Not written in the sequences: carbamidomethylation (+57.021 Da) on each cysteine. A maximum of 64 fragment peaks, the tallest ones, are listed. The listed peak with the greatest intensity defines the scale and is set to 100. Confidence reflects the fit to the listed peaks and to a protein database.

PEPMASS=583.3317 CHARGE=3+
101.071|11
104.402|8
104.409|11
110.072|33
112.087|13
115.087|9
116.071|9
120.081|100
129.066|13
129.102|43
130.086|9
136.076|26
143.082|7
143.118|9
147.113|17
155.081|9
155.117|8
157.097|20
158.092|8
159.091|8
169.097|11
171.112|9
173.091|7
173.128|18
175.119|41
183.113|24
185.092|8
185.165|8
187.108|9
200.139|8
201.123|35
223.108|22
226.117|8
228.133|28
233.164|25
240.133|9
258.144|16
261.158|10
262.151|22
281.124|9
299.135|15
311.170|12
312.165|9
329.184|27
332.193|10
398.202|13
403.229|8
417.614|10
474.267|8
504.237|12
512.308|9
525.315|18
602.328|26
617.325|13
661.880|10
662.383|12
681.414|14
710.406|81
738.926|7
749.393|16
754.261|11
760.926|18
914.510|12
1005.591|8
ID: AGVTPSNVLLDRPVPGR
ID confidence: very high
Mods: none; Elemental formula: C76H130N24O23; Calculated mass: 1746.9741 Da; Cleavages seen: 8 of 16; Protein: Peptidase, M23 family (L490_1168, A0ABR4R9A6); Protein positions: 149-165; Measured neutral mass: 1746.973 Da; Residues whose order the peaks leave open: A1-G2, S6-D11, P13-V14, P15-G16
Peak annotations:
- 101.071: a2+
- 112.087: imm. R-NH3
- 129.066: b2+
- 158.092: y1-NH3+
- 175.119: y1+
- 200.139: a3+
- 228.133: b3+
- 240.133: int. GVT-H2O
- 258.144: int. GVT
- 281.124: int. PSN-H2O
- 299.135: int. PSN
- 311.170: b4-H2O+
- 312.165: y3-NH3+
- 329.184: b4+
- 398.202: int. PSNV
- 525.315: y5+
- 661.880: y12++
- 662.383: y12++ isotope
- 681.414: y6+
- 710.406: b14++
- 760.926: y14++
- 1005.591: y9-NH3+

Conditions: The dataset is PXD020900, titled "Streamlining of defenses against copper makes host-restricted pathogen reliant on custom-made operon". Taxonomy: Bordetella bronchiseptica. The sample: material: cells; medium: Stainer-Scholte medium. Proteins were subjected to digestion with trypsin. MS/MS acquired on Q Exactive.